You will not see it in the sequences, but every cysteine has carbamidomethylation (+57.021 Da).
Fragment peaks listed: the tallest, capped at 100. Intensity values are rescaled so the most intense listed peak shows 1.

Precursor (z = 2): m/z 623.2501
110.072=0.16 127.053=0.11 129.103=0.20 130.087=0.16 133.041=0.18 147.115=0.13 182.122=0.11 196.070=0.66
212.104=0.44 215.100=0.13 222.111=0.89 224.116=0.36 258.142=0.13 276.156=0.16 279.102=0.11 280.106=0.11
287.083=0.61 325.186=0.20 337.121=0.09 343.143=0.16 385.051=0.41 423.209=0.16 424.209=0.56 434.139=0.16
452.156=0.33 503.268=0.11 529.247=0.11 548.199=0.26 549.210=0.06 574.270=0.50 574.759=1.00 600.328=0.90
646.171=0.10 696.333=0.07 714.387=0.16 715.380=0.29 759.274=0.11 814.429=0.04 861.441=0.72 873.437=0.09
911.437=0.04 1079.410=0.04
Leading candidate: S(ph)GCFNPNLEK
Estimated probability: 99%
Modified residues: phosphorylation on S1; Calculated monoisotopic mass: 1244.4897 Da; Mass error: -3.2 ppm; Share of listed intensity explained: 43%; Backbone bonds with an ion: 5 of 9
Labelled peaks: y1 (147.12); y2 (276.16); y5 (600.33); y6 (714.39); y7 (861.44); b3 (385.05); b5 (646.17); y1-H2O (129.10); y1-NH3 (130.09); y2-H2O (258.14); b2-H3PO4 (127.05); b3-H3PO4 (287.08); b5-H3PO4 (548.20); b7-H3PO4 (759.27); precursor-H3PO4++ (574.27); internal PNL (325.19)

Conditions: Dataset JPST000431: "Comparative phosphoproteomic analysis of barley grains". Recorded for this sample: organism: Hordeum vulgare; material: seed embryo; extract: phosphopeptide enrichment (HAMMOC). Cleaved with trypsin. The instrument used was TripleTOF 5600.